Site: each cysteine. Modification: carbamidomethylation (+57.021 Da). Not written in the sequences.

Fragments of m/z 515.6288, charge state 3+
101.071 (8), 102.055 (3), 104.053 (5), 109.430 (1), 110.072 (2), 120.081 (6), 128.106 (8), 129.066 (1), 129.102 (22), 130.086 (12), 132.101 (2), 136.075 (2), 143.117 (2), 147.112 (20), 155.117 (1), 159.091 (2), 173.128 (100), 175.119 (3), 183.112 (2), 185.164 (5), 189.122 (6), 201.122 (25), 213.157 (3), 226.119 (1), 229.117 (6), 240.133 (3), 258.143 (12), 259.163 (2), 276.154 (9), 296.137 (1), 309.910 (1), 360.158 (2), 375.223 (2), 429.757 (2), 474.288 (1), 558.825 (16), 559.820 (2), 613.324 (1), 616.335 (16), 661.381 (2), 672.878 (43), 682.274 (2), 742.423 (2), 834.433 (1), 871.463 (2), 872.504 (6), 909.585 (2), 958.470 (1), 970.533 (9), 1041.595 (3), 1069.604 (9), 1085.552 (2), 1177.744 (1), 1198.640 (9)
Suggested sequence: TVLDMLIREVVEK
Probability: 99%
Theoretical neutral mass: 1543.8644 Da
Protein: Radial spoke head protein 3 homolog (RSPH3, Q86UC2)
Protein positions: 454-466
Species: Homo sapiens
Neutral mass: 1543.865 Da
Peak annotations: 147.112: y1 | 276.154: y2 | 375.223: y3 | 474.288: y4 | 558.825: y9++ | 616.335: y10++ | 672.878: y11++ | 201.122: b2 | 129.102: y1-H2O | 130.086: y1-NH3 | 258.143: y2-H2O | 183.112: b2-H2O | 173.128: a2 | 185.164: VL-CO internal | 213.157: VL internal | 229.117: LD internal | 360.158: LDM internal | 102.055: immonium E | 104.053: immonium M

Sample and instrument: The sample was prepared from Homo sapiens. Recorded for this sample: material: ejaculated spermatozoa. The peptides result from digestion with trypsin. Method used for fragmentation: HCD.